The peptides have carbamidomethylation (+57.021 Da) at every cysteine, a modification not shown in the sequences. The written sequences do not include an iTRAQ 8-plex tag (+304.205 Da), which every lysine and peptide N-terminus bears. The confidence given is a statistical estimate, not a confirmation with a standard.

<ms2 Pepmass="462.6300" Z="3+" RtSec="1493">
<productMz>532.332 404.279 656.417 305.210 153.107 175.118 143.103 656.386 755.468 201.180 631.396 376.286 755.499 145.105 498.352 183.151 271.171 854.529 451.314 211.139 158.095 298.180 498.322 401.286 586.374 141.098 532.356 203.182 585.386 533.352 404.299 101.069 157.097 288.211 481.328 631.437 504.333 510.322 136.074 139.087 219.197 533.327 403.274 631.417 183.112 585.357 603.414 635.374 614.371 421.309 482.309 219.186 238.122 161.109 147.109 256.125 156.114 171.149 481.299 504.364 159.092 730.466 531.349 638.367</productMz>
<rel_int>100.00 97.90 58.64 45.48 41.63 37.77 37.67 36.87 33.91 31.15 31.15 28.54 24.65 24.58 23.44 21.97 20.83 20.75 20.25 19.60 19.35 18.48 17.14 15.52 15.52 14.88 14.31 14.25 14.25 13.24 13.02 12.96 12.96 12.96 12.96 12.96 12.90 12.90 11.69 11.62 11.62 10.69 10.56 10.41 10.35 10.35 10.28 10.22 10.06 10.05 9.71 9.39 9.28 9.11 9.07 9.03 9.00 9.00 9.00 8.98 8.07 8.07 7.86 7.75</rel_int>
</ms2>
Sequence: VQVVASPLIR, very strong, 99%
Elemental formula: C56[13C]7H112N17[15N]O16; Precursor mass error: -2.0 ppm; Matched intensity: 55%; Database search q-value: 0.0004; Protein: PsbP C-terminal domain-containing protein (Ahy_A10g047382, A0A445B2D4); Position in protein: 143-152; Organism: Arachis hypogaea; Observed mass: 1384.868 Da; Order taken from the database: none
Peak annotations:
y1 +R 175.12
y2 +I 288.21
y3 +L 401.29
y4 +P 498.35
y5 +S 585.39
y6 +A 656.42
y7 +V 755.47
y8 +V 854.53
b1 +V 404.28
b2 +Q 532.33
b3 +V 631.42
b4 +V 730.47
y1-17 158.10
y2-17 271.17
y4-17 481.30
b3-17 614.37
a1 376.29
a2 504.33
a3 603.41
PL-28 internal 183.15
PL internal 211.14
ASP-18 internal 238.12
ASP internal 256.13
SPL internal 298.18
imm Q 101.07
intact tag 305.21
b2+i 533.33

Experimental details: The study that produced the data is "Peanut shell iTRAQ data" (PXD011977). Source species: Arachis hypogaea. Sample details: run type: fraction series; material: shell; extract: high-pH reversed-phase peptide fraction; itraq channels: mixed treatment conditions. Enzyme: trypsin. Spectra were acquired on TripleTOF 5600.